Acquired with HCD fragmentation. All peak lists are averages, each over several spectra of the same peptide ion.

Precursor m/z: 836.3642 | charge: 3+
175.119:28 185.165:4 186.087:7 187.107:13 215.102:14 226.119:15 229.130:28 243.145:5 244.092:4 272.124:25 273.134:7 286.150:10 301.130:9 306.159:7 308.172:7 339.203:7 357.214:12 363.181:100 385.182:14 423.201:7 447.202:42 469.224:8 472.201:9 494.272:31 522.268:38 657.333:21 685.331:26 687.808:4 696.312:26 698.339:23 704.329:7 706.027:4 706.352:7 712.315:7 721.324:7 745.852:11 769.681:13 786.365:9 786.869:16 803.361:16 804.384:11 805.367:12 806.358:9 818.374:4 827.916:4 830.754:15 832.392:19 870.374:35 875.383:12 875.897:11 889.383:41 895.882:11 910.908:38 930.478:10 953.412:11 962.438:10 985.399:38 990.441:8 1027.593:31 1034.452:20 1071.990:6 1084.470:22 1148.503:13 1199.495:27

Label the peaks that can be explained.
{"175.119": "y1+ +R", "306.159": "y2+ +M", "469.224": "y3+ +Y", "698.339": "y5+ +QT", "870.374": "y7+ +GD", "985.399": "y8+ +D", "1084.470": "y9+ +V", "1199.495": "y10+ +D", "215.102": "b2+ +VD", "272.124": "b3+ +G", "522.268": "b5+ +LH", "685.331": "b6+ +Y", "832.392": "b7+ +F", "1034.452": "b9+ +SD", "1148.503": "b10+ +N", "712.315": "b12++ +K(+31.99)D", "187.107": "a2+", "494.272": "a5+", "657.333": "a6+", "308.172": "internal GLH", "423.201": "internal DGLH"}

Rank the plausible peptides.
VDGLHYFSDNK(+31.99)DVDGDQTYMR
Match probability: 0.99

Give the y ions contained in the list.
y1, y2, y3, y5, y7, y8, y9 and y10.

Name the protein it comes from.
Outer membrane porin C (ompC, P06996), residues 38 to 58.